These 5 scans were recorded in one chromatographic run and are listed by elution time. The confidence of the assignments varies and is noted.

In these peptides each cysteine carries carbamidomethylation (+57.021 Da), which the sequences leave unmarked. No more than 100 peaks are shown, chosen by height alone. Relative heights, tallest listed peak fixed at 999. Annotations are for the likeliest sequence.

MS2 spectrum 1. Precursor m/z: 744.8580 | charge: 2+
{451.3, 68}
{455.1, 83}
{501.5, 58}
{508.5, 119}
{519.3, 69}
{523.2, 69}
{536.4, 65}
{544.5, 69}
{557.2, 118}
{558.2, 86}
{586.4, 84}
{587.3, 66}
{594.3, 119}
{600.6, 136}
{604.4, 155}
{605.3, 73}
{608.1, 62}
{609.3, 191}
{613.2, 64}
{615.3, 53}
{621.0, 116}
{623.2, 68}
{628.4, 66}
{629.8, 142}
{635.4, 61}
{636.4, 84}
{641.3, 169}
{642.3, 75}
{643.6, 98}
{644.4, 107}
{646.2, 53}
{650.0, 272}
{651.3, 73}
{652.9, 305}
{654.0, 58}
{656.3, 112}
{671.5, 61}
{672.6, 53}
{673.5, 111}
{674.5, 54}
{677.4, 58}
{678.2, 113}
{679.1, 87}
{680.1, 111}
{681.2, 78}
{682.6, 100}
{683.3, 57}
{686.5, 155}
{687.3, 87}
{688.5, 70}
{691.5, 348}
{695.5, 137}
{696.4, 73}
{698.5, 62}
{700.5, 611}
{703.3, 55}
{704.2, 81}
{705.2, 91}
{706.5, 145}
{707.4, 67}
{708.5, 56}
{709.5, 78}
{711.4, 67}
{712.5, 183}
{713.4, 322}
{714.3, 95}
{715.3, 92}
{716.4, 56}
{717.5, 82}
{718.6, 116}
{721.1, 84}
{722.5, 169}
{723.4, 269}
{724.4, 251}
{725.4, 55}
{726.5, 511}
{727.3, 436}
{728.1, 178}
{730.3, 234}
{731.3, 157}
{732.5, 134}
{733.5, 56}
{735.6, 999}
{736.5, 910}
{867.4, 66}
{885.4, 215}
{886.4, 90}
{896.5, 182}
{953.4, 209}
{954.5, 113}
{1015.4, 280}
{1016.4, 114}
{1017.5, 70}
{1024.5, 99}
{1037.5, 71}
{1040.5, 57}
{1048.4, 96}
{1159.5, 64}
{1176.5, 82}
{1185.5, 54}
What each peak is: p-18^2 at 735.6, b13^2 at 700.5, a6 at 713.4, y12^2 at 652.9, b6-18 at 723.4, y9 at 885.4, b8 at 953.4, b5 at 604.4, b8 iso1 at 954.5, y10 at 1048.4, y9 iso1 at 886.4, b5-18 at 586.4, y11 at 1176.5, y7 at 651.3, b5 iso1 at 605.3, y6-17 at 519.3, y9-18 at 867.4, y6 at 536.4, y11-17 at 1159.5, b9 at 1040.5
Best candidate: LAKQYHPDSGSNTA
Probability: 99%

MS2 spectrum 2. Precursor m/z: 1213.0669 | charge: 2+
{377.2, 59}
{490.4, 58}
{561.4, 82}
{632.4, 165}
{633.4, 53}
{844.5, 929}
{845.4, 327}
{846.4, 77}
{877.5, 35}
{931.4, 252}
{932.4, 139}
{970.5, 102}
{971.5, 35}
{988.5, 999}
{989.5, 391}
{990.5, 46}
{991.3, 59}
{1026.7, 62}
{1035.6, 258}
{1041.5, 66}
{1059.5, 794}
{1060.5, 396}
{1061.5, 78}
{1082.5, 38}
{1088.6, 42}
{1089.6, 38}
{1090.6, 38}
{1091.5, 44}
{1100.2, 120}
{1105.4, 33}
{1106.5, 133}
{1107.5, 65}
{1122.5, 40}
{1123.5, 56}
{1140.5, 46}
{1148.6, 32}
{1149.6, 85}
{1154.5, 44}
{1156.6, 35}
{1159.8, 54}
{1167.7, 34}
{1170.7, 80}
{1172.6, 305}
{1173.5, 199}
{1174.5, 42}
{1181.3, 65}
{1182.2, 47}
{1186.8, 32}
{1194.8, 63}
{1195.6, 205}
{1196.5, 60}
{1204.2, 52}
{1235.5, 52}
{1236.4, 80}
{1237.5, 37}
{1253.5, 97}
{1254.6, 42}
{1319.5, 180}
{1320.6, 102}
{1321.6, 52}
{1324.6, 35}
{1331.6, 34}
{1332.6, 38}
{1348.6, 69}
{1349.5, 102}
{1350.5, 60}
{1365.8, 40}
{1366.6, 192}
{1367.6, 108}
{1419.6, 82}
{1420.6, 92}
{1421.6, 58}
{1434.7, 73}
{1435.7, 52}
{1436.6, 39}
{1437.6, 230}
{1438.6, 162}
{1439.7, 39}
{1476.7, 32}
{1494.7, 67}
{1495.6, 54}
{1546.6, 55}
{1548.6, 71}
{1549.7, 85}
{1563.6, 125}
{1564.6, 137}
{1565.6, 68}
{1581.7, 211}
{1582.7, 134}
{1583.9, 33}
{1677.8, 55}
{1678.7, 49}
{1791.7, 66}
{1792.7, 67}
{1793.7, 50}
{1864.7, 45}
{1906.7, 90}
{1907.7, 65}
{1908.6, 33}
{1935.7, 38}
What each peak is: y10 at 988.5, y8 at 844.5, y11 at 1059.5, y11 iso1 at 1060.5, y10 iso1 at 989.5, y8 iso1 at 845.4, y12 at 1172.6, y19^2 at 1035.6, y9 at 931.4, b12 at 1437.6, b14 at 1581.7, y12 iso1 at 1173.5, b11 at 1366.6, y13 at 1319.5, y6 at 632.4, b12 iso1 at 1438.6, y9 iso1 at 932.4, b14-17 at 1564.6, b14 iso1 at 1582.7, b9 at 1106.5, b14-18 at 1563.6, y20^2 at 1100.2, b11 iso1 at 1367.6, y10-18 at 970.5, y13 iso1 at 1320.6, b11-17 at 1349.5, b10 at 1253.5, b12-17 at 1420.6, y18 at 1906.7, y15 iso1 at 1549.7, b12-18 at 1419.6, y5 at 561.4, b10-17 at 1236.4, y14 at 1434.7, y15 at 1548.6, b11-18 at 1348.6, b14-17 iso1 at 1565.6, b13 at 1494.7, y11-18 at 1041.5, b9 iso1 at 1107.5, y18 iso1 at 1907.7, b11-17 iso1 at 1350.5, b8 at 991.3, y3 at 377.2, b12-17 iso1 at 1421.6, y4 at 490.4, y16 at 1677.8, b13 iso1 at 1495.6, b5 at 633.4, b10-18 at 1235.5, y14 iso1 at 1435.7, p-18^2 at 1204.2, b15 at 1678.7, b17 at 1864.7, y12-18 at 1154.5, b9-18 at 1088.6, b10 iso1 at 1254.6, b10-17 iso1 at 1237.5, y21^2 at 1156.6, b7 at 877.5, b13-18 at 1476.7
Best candidate: ILEYNN[Deamidated]ENDFLAGSPDAAIDSR
Probability: 70%
Runners-up: ILEYN[Deamidated]NENDFLAGSPDAAIDSR (15%); ILEYNNEN[Deamidated]DFLAGSPDAAIDSR (10%)
The peaks do not settle the modification site.

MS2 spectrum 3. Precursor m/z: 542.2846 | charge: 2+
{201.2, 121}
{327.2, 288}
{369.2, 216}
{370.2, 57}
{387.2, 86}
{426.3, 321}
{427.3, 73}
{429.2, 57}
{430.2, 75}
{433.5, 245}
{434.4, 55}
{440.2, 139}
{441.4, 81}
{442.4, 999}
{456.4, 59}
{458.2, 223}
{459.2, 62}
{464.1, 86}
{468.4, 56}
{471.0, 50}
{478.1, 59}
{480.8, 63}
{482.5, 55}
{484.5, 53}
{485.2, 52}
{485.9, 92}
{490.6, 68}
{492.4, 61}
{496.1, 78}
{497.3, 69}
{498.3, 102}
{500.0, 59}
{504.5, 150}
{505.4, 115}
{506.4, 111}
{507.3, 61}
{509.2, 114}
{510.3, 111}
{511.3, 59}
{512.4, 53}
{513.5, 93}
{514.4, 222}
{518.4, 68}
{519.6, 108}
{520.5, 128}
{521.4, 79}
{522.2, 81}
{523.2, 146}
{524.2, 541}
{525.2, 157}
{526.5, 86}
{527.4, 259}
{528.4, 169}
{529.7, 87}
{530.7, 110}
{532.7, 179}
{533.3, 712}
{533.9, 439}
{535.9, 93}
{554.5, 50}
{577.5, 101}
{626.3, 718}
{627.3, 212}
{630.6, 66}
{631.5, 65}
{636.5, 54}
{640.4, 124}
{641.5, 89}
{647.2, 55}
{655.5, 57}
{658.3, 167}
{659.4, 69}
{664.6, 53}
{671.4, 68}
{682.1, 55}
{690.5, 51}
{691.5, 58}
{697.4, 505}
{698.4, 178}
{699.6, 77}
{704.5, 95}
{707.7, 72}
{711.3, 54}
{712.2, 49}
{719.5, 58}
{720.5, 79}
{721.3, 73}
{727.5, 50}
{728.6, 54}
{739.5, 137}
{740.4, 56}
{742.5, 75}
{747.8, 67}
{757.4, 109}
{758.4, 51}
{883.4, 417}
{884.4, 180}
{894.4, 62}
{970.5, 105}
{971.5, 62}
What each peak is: y9^2 at 442.4, y7 at 626.3, p-18^2 at 533.3, y8 at 697.4, y9 at 883.4, y5 at 426.3, y4 at 327.2, b4 at 458.2, b3-18 at 369.2, y7 iso1 at 627.3, y9 iso1 at 884.4, y8 iso1 at 698.4, b6 at 658.3, b4-18 at 440.2, b7-18 at 739.5, b6-18 at 640.4, b2 at 201.2, b7 at 757.4, y10 at 970.5, y10^2 at 485.9, b3 at 387.2, a4 at 430.2, y5 iso1 at 427.3, b6 iso1 at 659.4, y10 iso1 at 971.5, b8 at 894.4, b4 iso1 at 459.2, b3-18 iso1 at 370.2, b7-18 iso1 at 740.4, b7 iso1 at 758.4
Best candidate: LSWASLVHGGG
Probability: 99%

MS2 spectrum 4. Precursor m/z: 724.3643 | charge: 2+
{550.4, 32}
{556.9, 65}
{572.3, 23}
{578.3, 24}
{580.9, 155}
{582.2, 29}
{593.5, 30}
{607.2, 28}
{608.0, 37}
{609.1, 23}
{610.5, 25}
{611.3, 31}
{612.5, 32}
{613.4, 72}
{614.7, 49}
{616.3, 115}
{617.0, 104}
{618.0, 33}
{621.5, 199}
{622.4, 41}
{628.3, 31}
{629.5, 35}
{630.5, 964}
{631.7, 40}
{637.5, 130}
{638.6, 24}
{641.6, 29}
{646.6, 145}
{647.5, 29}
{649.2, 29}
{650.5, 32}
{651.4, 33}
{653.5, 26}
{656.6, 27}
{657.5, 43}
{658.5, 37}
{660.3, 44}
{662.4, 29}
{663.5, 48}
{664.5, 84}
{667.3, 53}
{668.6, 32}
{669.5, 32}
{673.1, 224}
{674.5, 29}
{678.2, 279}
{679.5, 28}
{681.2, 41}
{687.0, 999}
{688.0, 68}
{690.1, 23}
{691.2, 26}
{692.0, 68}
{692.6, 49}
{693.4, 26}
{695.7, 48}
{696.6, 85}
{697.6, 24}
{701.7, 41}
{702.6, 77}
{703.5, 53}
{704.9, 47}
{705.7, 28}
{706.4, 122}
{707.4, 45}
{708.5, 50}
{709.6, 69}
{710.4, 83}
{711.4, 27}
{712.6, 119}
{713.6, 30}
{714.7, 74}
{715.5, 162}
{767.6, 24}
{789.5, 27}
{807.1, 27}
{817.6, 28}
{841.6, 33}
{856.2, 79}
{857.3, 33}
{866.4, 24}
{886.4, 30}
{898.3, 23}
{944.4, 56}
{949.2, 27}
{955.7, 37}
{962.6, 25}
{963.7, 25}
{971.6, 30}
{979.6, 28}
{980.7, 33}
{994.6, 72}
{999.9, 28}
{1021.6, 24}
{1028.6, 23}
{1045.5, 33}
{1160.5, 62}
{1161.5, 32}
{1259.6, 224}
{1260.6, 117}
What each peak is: b12^2 at 687.0, b11^2 at 630.5, b11 at 1259.6, p-18^2 at 715.5, b10^2 at 580.9, b11 iso1 at 1260.6, b6 at 710.4, b10 at 1160.5, b8 at 944.4, b9 at 1045.5, b10 iso1 at 1161.5, y9 at 979.6, b6 iso1 at 711.4, y8 at 866.4
Best candidate: FHPSIQSFTDVIG
Probability: 99%

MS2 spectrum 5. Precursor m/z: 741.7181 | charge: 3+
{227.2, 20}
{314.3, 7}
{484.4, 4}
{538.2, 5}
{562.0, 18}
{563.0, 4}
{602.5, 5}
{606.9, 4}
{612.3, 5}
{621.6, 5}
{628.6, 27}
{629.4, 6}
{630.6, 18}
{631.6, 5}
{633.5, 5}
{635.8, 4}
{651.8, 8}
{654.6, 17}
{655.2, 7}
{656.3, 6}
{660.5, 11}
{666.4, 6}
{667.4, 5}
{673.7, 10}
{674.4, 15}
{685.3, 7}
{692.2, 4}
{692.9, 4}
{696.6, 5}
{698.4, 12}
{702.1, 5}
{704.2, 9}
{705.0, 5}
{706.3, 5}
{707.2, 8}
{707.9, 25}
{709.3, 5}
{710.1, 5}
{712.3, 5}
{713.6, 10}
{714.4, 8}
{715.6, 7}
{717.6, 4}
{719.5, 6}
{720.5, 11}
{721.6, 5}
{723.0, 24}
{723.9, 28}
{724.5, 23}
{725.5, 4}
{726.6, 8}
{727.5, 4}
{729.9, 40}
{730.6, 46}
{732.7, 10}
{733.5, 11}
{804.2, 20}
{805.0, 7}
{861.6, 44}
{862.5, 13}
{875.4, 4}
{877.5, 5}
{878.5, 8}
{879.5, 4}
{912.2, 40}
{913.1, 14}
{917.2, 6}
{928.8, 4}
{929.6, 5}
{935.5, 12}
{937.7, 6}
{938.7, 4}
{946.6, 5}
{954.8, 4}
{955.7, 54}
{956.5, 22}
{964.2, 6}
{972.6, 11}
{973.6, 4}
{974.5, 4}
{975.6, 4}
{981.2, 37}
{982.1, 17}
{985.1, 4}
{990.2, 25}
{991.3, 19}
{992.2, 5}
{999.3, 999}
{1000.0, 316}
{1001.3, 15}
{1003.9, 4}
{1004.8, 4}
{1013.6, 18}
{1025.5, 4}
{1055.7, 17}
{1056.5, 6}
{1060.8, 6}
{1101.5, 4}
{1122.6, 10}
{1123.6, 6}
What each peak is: y18^2 at 999.3, y17^2 at 955.7, y13^2 at 730.6, y15^2 at 861.6, y16^2 at 912.2, y18-18^2 at 990.2, y14^2 at 804.2
Best candidate: LISSTDFLSHPFGIAVFEDK
Probability: 99%

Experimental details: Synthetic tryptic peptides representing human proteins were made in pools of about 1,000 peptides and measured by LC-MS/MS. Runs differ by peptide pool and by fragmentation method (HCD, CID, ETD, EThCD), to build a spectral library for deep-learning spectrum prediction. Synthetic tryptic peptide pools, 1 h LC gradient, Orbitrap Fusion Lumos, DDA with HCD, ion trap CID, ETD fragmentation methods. Sample conditions: run type: standard; material: synthetic tryptic peptide pool. Fragmentation was carried out by CID. Low-resolution MS/MS; allow 0.5 m/z on fragment masses. Source: synthetic peptides.